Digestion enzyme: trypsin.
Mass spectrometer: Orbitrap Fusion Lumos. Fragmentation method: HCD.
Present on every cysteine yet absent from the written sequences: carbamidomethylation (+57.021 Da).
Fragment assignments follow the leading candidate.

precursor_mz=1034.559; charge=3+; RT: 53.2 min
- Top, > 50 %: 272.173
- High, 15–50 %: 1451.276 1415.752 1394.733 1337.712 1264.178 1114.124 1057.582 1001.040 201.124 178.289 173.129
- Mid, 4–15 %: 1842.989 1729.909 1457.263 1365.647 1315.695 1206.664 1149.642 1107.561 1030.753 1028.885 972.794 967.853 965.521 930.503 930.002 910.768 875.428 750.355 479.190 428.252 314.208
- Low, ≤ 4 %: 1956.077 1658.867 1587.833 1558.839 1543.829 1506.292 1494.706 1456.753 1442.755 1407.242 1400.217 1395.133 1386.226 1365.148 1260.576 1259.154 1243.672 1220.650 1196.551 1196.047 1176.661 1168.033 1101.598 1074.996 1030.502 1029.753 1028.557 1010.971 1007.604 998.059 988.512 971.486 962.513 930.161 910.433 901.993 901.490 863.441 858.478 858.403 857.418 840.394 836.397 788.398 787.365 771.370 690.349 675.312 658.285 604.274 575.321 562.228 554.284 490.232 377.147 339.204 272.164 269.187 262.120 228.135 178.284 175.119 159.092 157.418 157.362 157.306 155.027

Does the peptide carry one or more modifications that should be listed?
Negative.

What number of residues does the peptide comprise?
28 residues in total.

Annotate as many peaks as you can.
175.119 y1+, 272.173 y2+, 750.355 y6+, 863.441 y7+, 1107.561 y9+, 554.284 y9++, 1220.650 y10+, 1558.839 y13+, 901.490 y15++, 930.002 y16++, 965.521 y17++, 1001.040 y18++, 1057.582 y19++, 1114.124 y20++, 1149.642 y21++, 1206.664 y22++, 1264.178 y23++, 1337.712 y24++, 1394.733 y25++, 930.161 y25+++, 1451.276 y26++, 967.853 y26+++, 201.124 b2+, 314.208 b3+, 428.252 b4+, 575.321 b5+, 690.349 b6+, 875.428 b8+, 988.512 b9+, 1101.598 b10+, 1243.672 b12+, 1543.829 b15+, 998.059 b19++, 1176.661 b22++, 1415.752 b26++, 1386.226 y25-NH3++, 1442.755 y26-NH3++, 787.365 b7-NH3+, 857.418 b8-H2O+, 858.403 b8-NH3+, 971.486 b9-NH3+, 1407.242 b26-NH3++, 173.129 a2+, 1028.557 precursor-H2O+++, 1028.885 precursor-NH3+++, 228.135 internal IN, 262.120 internal NF, 339.204 internal PIQ, 377.147 internal NFD, 479.190 internal PHED, 490.232 internal INFD, 901.993 y15++ isotope, 930.503 y16++ isotope

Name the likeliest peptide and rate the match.
TVINFDNAIIAAGSRPIQLPFIPHEDPR (prob. 99%)